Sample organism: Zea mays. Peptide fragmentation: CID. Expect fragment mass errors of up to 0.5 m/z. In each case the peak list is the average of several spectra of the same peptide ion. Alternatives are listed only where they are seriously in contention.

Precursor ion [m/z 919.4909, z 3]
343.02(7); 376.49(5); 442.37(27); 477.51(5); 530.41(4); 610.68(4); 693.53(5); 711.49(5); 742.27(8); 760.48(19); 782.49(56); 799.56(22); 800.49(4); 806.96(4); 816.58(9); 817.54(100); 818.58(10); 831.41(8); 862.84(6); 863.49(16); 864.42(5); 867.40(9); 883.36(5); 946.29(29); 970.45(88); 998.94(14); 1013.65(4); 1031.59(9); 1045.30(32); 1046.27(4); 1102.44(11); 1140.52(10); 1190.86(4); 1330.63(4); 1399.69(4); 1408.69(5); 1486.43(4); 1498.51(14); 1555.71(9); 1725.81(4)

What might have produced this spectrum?
(+229.16)-IVPATAIPDDWM(+15.99)GLDVGPDATK(+229.16) [95%]

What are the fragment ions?
376.49 -> y1, 442.37 -> b2, 477.51 -> y2, 530.41 -> y3-18, 610.68 -> b4, 693.53 -> b5-18, 711.49 -> b5, 742.27 -> y5-18, 760.48 -> y5, 782.49 -> b6, 799.56 -> y6-18, 806.96 -> b13(2+), 816.58 -> y13-18(2+), 817.54 -> y6, 818.58 -> y6 isotope, 863.49 -> b14(2+), 883.36 -> y14(2+), 970.45 -> b16(2+), 998.94 -> b17(2+), 1013.65 -> y8-18, 1031.59 -> y8, 1140.52 -> b20(2+), 1330.63 -> y11-18, 1408.69 -> b11, 1555.71 -> b12, 1725.81 -> b14